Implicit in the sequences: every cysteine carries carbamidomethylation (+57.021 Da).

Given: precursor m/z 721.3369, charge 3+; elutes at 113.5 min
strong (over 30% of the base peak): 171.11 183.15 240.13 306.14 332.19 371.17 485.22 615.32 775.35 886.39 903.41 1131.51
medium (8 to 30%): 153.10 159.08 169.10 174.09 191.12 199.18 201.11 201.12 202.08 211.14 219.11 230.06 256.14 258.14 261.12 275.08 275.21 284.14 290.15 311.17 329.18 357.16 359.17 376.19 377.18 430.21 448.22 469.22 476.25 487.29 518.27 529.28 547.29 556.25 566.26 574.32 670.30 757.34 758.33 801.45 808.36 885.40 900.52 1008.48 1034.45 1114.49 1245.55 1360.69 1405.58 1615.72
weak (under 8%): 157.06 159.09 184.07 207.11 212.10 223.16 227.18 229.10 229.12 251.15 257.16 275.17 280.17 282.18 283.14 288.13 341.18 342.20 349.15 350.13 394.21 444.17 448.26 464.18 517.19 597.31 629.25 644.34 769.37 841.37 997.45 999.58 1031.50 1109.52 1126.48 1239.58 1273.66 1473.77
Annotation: 153.10 = b2-H2O; 159.08 = internal-SA; 159.09 = immonium W; 169.10 = internal-AP; 171.11 = b2; 183.15 = internal-PI-CO; 191.12 = internal-AF-CO; 201.11 = internal-PM-CO; 211.14 = internal-PI; 212.10 = internal-NP; 219.11 = internal-AF; 229.10 = internal-PM; 240.13 = b3-H2O; 256.14 = internal-PW-CO; 257.16 = y2-H2O; 258.14 = b3; 275.08 = internal-CN; 275.17 = y2; 282.18 = internal-API; 284.14 = internal-PW; 288.13 = internal-SAF-H2O; 290.15 = internal-AFA; 306.14 = internal-SAF; 311.17 = b4-H2O; 329.18 = b4; 332.19 = y3; 357.16 = internal-PMQ; 371.17 = internal-PIC; 377.18 = internal-SAFA; 444.17 = internal-CPW; 448.26 = a5; 469.22 = internal-PWGQ; 476.25 = b5; 485.22 = internal-PICN; 517.19 = internal-PMQC; 518.27 = y4; 529.28 = b6-H2O; 547.29 = b6; 566.26 = y9++; 615.32 = y5; 644.34 = b7; 758.33 = y6-NH3; 775.35 = y6; 808.36 = y13++; 886.39 = y7-NH3; 903.41 = y7; 1031.50 = b10; 1034.45 = y8; 1114.49 = y9-NH3; 1131.51 = y9; 1245.55 = y10; 1405.58 = y11; 1615.72 = y13
Potential peptides: {"AVSAFAPICNPMQCPWGQK": "firm, 99%"}
PTMs: only the fixed ones
Chemical formula: C95H144N26O26S3
Share of listed intensity explained: 71%
Protein match: S-formylglutathione hydrolase (esd, A0A8P4K8E5)
Location: 180-198
Precursor neutral mass: 2160.989 Da
Stretches of unproven order: A1-V2, Q18-K19

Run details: Sampled organism(s): Dicentrarchus labrax. Experimental condition: material: liver; time: 85 days of feeding. Protein digestion was performed with trypsin. Note that the instrument was Q Exactive.